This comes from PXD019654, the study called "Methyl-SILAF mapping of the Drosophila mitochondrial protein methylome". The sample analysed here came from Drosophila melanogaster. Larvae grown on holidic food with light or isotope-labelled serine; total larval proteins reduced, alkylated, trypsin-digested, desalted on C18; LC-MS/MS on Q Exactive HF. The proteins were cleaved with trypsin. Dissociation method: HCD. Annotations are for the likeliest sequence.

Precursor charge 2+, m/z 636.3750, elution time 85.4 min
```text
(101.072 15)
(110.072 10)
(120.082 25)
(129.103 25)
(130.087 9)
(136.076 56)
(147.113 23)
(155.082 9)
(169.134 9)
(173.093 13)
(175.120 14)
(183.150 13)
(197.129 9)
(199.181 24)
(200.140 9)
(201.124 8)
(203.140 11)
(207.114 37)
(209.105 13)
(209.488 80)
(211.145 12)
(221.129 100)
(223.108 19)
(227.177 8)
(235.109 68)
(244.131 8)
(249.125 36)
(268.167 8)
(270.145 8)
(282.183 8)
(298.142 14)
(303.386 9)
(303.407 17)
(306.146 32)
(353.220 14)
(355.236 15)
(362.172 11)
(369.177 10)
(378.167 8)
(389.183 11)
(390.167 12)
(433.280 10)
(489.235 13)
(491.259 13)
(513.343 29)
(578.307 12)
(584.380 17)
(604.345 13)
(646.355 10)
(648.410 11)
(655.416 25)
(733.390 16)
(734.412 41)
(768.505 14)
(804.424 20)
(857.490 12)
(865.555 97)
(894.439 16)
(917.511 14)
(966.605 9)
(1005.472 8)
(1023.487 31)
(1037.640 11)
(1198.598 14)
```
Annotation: y1-18 129.103; y1-17 130.087; imm. Y 136.076; y1 147.113; y2-18 200.140; y2-17 201.124; a2 207.114; b2 235.109; int AAT 244.131; int APV 268.167; int ATP 270.145; int PLA 282.183; b3 306.146; int PLAA 353.220; b4-18 389.183; y9(2+) 433.280; y5 513.343; y6 584.380; y7 655.416; y8 768.505; y9 865.555; y10 966.605; y11 1037.640
Sequence: YAATPLAAPVVAK
P(correct): 0.99
Next best: n/a
Share of listed intensity explained: 41%
Probably mixed in: VNAGHVPGTDVGPVISAASR, charge 3, m/z 635.34; its peaks: y1 175.120; y5 491.259; b6 578.307; y6 604.345; y9 857.490